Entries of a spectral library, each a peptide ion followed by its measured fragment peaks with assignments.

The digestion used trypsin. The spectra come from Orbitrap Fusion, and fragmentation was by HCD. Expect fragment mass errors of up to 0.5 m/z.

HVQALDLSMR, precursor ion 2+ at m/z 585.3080
1. 1033.5=16 "y9+i"
2. 1032.5=35 "y9"
3. 934.4=48 "y8+i"
4. 933.4=100 "y8"
5. 917.4=7 "y8-NH3+i"
6. 916.4=22 "y8-NH3"
7. 915.4=11 "y8-H2O"
8. 806.4=9 "y7+i"
9. 805.3=30 "y7"
10. 734.3=10 "y6"
11. 664.3=9 "b6"
12. 621.2=8 "y5"
13. 576.4=8 "parent-H2O²⁺"
14. 568.3=9
15. 567.3=8
16. 506.2=28 "y4"
17. 472.2=25
18. 471.2=28
19. 455.2=8
20. 454.2=17
21. 453.2=8
22. 436.2=7 "b4"
23. 357.2=8
24. 356.3=7
25. 347.2=21 "b3-H2O"
26. 341.1=8
27. 340.2=15
28. 339.2=8
29. 237.1=66 "b2"
30. 227.2=7
31. 226.1=17
32. 211.1=9
33. 210.1=10
34. 209.1=90 "a2"
35. 183.2=10
36. 175.1=11 "y1"
37. 164.0=6
38. 147.0=7
39. 136.1=9
40. 129.1=11
Est. probability: 99%